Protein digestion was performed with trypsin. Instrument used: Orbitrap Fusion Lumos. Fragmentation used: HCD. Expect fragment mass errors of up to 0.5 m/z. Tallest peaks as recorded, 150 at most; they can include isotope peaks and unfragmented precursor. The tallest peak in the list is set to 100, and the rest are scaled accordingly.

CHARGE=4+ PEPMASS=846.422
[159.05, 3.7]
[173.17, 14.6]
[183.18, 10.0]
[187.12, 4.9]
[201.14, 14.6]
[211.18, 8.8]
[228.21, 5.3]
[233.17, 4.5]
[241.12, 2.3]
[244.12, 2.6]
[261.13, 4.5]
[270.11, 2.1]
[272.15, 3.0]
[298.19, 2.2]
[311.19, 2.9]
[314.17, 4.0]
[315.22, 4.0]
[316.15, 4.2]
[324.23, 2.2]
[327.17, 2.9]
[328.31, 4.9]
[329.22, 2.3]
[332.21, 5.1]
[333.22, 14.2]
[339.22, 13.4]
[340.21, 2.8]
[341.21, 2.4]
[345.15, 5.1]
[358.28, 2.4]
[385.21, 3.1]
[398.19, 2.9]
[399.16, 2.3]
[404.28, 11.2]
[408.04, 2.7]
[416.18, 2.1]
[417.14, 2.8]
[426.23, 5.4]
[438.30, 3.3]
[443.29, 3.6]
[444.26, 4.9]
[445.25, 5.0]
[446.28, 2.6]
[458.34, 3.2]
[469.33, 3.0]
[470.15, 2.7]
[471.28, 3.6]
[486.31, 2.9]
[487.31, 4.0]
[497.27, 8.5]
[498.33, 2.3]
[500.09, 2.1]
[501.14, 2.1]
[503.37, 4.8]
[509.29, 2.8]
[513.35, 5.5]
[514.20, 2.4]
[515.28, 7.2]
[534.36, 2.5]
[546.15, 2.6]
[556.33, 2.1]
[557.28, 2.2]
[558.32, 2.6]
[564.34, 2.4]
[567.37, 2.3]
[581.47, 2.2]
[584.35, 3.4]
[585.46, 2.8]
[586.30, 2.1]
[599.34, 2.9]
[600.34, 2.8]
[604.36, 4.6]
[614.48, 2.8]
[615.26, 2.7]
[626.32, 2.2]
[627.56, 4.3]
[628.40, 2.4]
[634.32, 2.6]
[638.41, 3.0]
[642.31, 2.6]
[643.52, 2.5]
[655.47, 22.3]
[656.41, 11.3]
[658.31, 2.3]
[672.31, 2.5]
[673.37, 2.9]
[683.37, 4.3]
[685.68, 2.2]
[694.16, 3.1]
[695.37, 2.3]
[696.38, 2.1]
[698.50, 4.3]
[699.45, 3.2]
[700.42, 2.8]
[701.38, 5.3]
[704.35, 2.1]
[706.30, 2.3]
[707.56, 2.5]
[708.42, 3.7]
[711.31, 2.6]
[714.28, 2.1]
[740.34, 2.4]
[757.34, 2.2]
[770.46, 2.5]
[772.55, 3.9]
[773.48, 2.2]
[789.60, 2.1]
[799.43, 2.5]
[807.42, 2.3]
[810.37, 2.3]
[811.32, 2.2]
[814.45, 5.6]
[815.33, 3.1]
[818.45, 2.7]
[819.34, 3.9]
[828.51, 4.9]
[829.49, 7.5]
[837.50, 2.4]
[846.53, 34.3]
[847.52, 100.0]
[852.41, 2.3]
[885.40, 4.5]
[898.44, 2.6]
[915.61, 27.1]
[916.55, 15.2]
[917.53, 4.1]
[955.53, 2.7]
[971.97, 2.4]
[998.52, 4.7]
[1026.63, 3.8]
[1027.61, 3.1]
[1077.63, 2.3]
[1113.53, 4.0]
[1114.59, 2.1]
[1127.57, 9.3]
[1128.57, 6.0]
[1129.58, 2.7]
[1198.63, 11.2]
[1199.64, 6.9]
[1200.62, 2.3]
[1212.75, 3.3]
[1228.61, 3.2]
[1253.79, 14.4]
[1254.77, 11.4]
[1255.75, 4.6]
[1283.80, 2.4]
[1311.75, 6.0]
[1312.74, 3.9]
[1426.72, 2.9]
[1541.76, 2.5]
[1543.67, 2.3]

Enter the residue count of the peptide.
31 residues.

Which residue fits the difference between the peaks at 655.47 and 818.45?
For a gap of 162.98, the match is tyrosine (Y), with residue mass 163.06.

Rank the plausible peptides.
SLLPSRGDEGDAIDDGEEC[+57.0215]IPLQPYPLLNAK, 0.98

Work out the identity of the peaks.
{"173.17": "a(2)", "183.18": "b(2)-H2O", "201.14": "b(2)", "315.22": "y(3)-NH3", "332.21": "y(3)", "445.25": "y(4)", "558.32": "y(5)", "564.34": "b(11)²⁺", "638.41": "y(6)-NH3", "655.47": "y(6)", "818.45": "y(7)", "915.61": "y(8)", "916.55": "y(8)+i", "955.53": "b(9)", "1026.63": "y(9)-NH3", "1027.61": "y(9)-NH3+i", "1127.57": "b(11)", "1198.63": "b(12)", "1199.64": "b(12)+i", "1253.79": "y(11)", "1254.77": "y(11)+i", "1311.75": "b(13)", "1312.74": "b(13)+i", "1426.72": "b(14)", "1541.76": "b(15)"}

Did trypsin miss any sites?
Yes; the enzyme missed 1, after R6.

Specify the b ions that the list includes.
b2, b9, b11, b12, b13, b14 and b15.